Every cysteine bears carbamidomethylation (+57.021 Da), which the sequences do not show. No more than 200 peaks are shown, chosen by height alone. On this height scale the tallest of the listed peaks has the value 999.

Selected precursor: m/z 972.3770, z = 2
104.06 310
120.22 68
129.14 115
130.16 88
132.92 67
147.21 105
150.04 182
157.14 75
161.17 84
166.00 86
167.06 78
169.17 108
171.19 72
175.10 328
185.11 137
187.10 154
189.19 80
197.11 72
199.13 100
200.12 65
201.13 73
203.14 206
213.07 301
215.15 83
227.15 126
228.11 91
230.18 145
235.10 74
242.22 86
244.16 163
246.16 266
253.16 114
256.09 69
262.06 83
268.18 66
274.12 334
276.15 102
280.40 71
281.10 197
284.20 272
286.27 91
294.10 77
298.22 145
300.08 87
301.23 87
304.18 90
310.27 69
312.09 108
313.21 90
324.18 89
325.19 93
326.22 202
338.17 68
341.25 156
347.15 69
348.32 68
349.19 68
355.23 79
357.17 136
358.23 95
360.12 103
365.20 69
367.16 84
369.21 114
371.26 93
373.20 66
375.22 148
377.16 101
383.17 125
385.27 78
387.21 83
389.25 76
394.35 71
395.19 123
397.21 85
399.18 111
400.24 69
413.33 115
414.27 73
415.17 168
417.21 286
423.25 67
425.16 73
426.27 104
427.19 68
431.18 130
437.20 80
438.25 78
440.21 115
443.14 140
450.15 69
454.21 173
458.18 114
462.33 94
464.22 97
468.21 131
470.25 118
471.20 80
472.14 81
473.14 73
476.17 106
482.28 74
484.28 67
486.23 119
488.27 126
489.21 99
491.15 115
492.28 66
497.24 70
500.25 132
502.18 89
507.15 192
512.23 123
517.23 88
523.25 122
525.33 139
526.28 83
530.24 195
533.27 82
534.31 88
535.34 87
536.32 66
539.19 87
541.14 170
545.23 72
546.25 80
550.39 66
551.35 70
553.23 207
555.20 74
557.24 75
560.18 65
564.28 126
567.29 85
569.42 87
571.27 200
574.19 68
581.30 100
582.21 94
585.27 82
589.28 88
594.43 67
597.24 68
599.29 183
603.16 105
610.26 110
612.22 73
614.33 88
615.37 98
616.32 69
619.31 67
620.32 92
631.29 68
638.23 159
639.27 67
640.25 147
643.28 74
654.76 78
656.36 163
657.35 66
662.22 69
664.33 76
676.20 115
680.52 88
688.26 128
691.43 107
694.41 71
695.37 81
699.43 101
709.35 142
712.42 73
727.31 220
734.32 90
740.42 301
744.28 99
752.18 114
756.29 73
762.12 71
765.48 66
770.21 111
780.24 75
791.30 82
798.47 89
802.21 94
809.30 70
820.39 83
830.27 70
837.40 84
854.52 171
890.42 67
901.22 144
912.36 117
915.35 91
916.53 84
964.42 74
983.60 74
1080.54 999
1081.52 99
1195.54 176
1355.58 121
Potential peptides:
1. SDAPDLGAAGGMGGM[+15.9949]GGMGGMM (prob. 0.55)
2. SDAPDLGAAGGM[+15.9949]GGMGGMGGMM (prob. 0.40)
Same sequence; the site is what is uncertain.
Measured neutral mass: 1942.739 Da
Matched peaks, taking the likeliest candidate:
104.06 immonium M
150.04 y1
175.10 a2
185.11 b2-H2O
203.14 b2
246.16 a3
256.09 b3-H2O
274.12 b3
281.10 y2
338.17 y3
371.26 b4
377.16 y4-H2O
395.19 y4
458.18 a5
468.21 b5-H2O
486.23 b5
571.27 a6
581.30 b6-H2O
599.29 b6
638.23 b7-H2O
640.25 y7
656.36 b7
657.35 b7+i
709.35 b8-H2O
727.31 b8
798.47 b9
837.40 b10-H2O
901.22 y10
912.36 b11

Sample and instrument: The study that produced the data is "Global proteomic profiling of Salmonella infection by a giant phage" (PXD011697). The sample originates from Salmonella phage SPN3US. Experimental condition: material: cells; medium: M9CA medium with glucose. The proteins had been digested by trypsin. Which instrument? Orbitrap Fusion Lumos. Fragment tolerance: 0.5 m/z.